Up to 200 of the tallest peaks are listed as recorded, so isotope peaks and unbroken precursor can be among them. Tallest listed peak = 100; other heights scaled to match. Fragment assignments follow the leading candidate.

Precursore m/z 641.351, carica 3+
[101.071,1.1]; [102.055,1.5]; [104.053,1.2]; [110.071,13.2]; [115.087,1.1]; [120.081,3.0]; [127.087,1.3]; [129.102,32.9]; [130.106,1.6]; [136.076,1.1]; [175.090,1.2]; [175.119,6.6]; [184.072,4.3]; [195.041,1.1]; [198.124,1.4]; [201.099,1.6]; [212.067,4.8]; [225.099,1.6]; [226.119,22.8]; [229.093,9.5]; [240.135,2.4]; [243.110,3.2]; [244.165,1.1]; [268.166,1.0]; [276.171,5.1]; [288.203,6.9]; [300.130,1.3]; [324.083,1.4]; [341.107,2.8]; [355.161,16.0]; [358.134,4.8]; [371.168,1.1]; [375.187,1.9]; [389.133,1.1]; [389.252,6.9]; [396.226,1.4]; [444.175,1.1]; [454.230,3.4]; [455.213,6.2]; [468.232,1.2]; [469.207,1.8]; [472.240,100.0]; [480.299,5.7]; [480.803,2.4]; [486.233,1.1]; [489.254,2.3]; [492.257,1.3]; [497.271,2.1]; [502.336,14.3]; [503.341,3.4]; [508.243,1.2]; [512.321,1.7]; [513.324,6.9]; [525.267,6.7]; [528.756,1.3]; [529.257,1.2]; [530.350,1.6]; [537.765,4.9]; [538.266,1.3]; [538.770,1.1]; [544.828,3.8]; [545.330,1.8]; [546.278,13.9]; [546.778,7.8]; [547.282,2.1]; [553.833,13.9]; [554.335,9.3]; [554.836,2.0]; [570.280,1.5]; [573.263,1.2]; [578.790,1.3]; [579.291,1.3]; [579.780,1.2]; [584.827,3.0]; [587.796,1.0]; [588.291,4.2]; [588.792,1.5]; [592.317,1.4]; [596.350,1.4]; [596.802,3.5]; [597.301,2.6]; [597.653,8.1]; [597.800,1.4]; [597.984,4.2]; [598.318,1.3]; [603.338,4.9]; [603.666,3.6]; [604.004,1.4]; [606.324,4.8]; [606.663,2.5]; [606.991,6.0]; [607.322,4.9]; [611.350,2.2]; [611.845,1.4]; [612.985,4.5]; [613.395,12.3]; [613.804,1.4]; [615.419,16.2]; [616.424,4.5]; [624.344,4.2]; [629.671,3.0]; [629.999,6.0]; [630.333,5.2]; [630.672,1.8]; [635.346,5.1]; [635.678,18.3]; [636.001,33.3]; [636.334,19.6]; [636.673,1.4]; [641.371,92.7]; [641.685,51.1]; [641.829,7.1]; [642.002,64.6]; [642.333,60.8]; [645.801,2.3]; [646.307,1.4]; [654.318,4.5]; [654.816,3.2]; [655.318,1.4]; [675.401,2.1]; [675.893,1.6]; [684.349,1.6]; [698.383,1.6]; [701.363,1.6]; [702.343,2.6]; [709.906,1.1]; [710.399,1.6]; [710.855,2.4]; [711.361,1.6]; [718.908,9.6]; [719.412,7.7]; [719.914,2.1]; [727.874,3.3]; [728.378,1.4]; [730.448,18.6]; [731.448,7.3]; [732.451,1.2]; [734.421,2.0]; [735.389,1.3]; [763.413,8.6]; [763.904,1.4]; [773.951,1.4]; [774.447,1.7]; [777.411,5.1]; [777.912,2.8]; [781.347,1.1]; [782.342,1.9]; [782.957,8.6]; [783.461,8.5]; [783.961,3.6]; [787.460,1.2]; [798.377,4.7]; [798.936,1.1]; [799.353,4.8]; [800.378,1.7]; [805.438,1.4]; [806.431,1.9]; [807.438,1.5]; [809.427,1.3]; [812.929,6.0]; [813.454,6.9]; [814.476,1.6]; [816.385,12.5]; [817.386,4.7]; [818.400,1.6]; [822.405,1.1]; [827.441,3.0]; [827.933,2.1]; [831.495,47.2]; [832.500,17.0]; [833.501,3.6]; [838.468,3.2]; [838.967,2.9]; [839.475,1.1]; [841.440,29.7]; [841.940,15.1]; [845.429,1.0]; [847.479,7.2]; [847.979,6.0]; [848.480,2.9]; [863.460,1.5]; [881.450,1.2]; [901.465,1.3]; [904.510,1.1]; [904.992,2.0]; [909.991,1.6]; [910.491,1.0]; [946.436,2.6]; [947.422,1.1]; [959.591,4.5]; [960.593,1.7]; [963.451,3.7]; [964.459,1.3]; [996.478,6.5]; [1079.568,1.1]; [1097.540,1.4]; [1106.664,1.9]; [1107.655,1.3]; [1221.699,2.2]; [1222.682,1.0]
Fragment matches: 175.12 -> y1 +R, 288.20 -> y2 +I, 389.25 -> y3 +T, 502.34 -> y4 +L, 615.42 -> y5 +I, 730.45 -> y6 +D, 831.50 -> y7 +T, 959.59 -> y8 +K, 480.30 -> y8++, 1106.66 -> y9 +F, 553.83 -> y9++, 611.35 -> y10++ +D, 675.40 -> y11++ +K, 718.91 -> y12++ +S, 782.96 -> y13++ +K, 847.48 -> y14++ +E, 904.51 -> y15++ +N, 603.34 -> y15+++, 229.09 -> b2 +NN, 358.13 -> b3 +E, 486.23 -> b4 +K, 573.26 -> b5 +S, 701.36 -> b6 +K, 816.39 -> b7 +D, 963.45 -> b8 +F, 546.28 -> b9++ +K, 596.80 -> b10++ +T, 654.32 -> b11++ +D, 710.86 -> b12++ +I, 814.48 -> y7-NH3, 544.83 -> y9-H2O++, 709.91 -> y12-H2O++, 710.40 -> y12-NH3++, 773.95 -> y13-H2O++, 774.45 -> y13-NH3++, 838.47 -> y14-H2O++, 212.07 -> b2-NH3, 341.11 -> b3-NH3, 469.21 -> b4-NH3, 798.38 -> b7-H2O, 799.35 -> b7-NH3, 946.44 -> b8-NH3, 537.77 -> b9-NH3++, 587.80 -> b10-H2O++, 588.29 -> b10-NH3++, 645.80 -> b11-NH3++, 702.34 -> b12-NH3++, 201.10 -> a2, 635.35 -> precursor-H2O+++, 635.68 -> precursor-NH3+++, 276.17 -> int FK, 102.06 -> E immonium, 120.08 -> F immonium, 480.80 -> y8++ M+1, 503.34 -> y4 M+1, 538.27 -> b9-NH3++ M+1, 538.77 -> b9-NH3++ M+2, 545.33 -> y9-H2O++ M+1, 546.78 -> b9++ M+1, 547.28 -> b9++ M+2, 554.34 -> y9++ M+1, 554.84 -> y9++ M+2, 588.79 -> b10-NH3++ M+1, 597.30 -> b10++ M+1, 597.80 -> b10++ M+2, 616.42 -> y5 M+1, 646.31 -> b11-NH3++ M+1, 654.82 -> b11++ M+1, 655.32 -> b11++ M+2, 711.36 -> b12++ M+1, 719.41 -> y12++ M+1, 719.91 -> y12++ M+2, 731.45 -> y6 M+1, 732.45 -> y6 M+2, 783.46 -> y13++ M+1, 783.96 -> y13++ M+2, 817.39 -> b7 M+1, 832.50 -> y7 M+1, 833.50 -> y7 M+2, 838.97 -> y14-H2O++ M+1, 839.48 -> y14-H2O++ M+2, 847.98 -> y14++ M+1, 848.48 -> y14++ M+2, 960.59 -> y8 M+1, 964.46 -> b8 M+1
Proposed peptides:
1) NNEKSKDFKTDILTIR	0.99
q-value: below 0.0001 | Source protein: PEGA domain-containing protein (Amuc_1752, B2UML4) | Position in protein: 93-108 | Taxon: Akkermansia muciniphila | Observed mass: 1921.031 Da

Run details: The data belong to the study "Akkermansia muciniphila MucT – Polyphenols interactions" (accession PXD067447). Taxon: Akkermansia muciniphila ATCC BAA-835. Sample details: strain: MucT (ATCC BAA-835); material: cells; medium: basal medium; treatment: vehicle control; time: 12 h. Digested with trypsin. These are HCD spectra acquired on Orbitrap Exploris 480.